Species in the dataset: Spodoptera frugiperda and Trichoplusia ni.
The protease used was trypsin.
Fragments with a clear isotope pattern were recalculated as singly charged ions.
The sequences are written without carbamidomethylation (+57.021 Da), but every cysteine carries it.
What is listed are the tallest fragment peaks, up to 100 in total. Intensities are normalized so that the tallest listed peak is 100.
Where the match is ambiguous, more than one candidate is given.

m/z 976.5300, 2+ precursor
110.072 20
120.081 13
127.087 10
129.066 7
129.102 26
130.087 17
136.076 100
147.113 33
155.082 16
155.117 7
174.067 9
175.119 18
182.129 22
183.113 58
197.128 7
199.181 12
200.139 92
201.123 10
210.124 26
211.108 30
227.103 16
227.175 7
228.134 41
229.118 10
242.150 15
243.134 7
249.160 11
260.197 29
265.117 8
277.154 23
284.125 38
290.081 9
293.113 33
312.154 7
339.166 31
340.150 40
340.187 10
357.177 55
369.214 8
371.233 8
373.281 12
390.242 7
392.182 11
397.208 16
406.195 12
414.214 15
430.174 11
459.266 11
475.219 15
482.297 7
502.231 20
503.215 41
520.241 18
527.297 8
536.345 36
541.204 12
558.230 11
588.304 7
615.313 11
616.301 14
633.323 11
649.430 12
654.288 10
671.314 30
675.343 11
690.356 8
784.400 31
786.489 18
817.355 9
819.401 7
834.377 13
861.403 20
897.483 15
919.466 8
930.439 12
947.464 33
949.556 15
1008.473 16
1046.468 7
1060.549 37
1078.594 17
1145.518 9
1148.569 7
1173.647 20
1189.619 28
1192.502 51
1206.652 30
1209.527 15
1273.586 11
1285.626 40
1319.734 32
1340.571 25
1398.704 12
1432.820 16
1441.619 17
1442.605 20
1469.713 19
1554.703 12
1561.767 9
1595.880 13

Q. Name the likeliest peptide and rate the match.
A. QVEYLIQEYHIYLLK
Match confidence: high, 99%

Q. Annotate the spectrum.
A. 147.11 y1, 260.20 y2, 373.28 y3, 536.35 y4, 649.43 y5, 786.49 y6, 949.56 y7, 1078.59 y8, 1206.65 y9, 1319.73 y10, 1432.82 y11, 1595.88 y12, 228.13 b2, 357.18 b3, 520.24 b4, 633.32 b5, 129.10 y1-H2O, 130.09 y1-NH3, 1189.62 y9-NH3, 210.12 b2-H2O, 211.11 b2-NH3, 339.17 b3-H2O, 340.15 b3-NH3, 502.23 b4-H2O, 503.22 b4-NH3, 615.31 b5-H2O, 616.30 b5-NH3, 1148.57 b9-H2O, 1285.63 b10-H2O, 1398.70 b11-H2O, 1561.77 b12-H2O, 200.14 a2, 199.18 LI-CO internal, 201.12 VE-CO internal, 227.18 LI internal, 229.12 VE internal, 242.15 IQ internal, 249.16 YL-CO internal, 265.12 EY-CO internal, 277.15 YL internal, 293.11 EY internal, 390.24 YLI internal, 392.18 VEY internal, 406.20 EYL internal, 414.21 YHI internal, 430.17 EYH internal, 527.30 HIYL internal, 558.23 QEYH internal, 110.07 imm H, 136.08 imm Y

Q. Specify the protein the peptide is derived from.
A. Aspartate aminotransferase (LOC118263189, A0A9R0EFN9, Spodoptera frugiperda), residues 363 to 377.

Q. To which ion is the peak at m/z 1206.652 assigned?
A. It is y9 at m/z 1206.652: the last 9 residues (QEYHIYLLK), charge 1+.

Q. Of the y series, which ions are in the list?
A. y1, y2, y3, y4, y5, y6, y7, y8, y9, y10, y11 and y12.